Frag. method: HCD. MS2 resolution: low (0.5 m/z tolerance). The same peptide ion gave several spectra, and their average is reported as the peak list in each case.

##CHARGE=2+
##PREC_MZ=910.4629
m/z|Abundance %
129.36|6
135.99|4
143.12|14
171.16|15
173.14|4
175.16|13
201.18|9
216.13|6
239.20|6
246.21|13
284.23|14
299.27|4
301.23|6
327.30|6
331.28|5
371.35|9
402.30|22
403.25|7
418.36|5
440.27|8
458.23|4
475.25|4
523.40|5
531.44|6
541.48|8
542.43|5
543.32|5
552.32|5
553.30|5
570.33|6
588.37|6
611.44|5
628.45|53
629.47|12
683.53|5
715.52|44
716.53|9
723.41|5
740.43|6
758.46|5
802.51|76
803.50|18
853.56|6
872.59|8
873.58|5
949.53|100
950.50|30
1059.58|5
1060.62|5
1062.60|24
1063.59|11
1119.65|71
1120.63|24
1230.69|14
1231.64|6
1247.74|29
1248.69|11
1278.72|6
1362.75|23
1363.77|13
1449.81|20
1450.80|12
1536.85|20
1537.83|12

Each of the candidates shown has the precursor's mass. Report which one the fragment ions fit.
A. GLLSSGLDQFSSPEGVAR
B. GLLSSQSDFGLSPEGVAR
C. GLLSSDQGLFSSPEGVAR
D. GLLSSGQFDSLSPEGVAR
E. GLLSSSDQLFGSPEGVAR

Option C. b and y ions matched to peaks: 16 for A, 13 for B, 20 for C, 13 for D and 13 for E.

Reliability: confident
Interpreted peaks: a2 (143.12), b2 (171.16), y1 (175.16), y2 (246.21), b3 (284.23), y3-H2O (327.30), b4 (371.35), y4 (402.30), y4 iso1 (403.25), b5-H2O (440.27), b5 (458.23), y9++ (475.25), y5 (531.44), y6-NH3 (611.44), y6 (628.45), y6 iso1 (629.47), b7-H2O (683.53), y7 (715.52), y7 iso1 (716.53), b8-H2O (740.43), b8 (758.46), y8 (802.51), y8 iso1 (803.50), b9-H2O (853.56), y9 (949.53), y9 iso1 (950.50), y10 (1062.60), y10 iso1 (1063.59), y11 (1119.65), y11 iso1 (1120.63), y12-NH3 (1230.69), y12-NH3 iso1 (1231.64), y12 (1247.74), y12 iso1 (1248.69), y13 (1362.75), y13 iso1 (1363.77), y14 (1449.81), y14 iso1 (1450.80), y15 (1536.85), y15 iso1 (1537.83)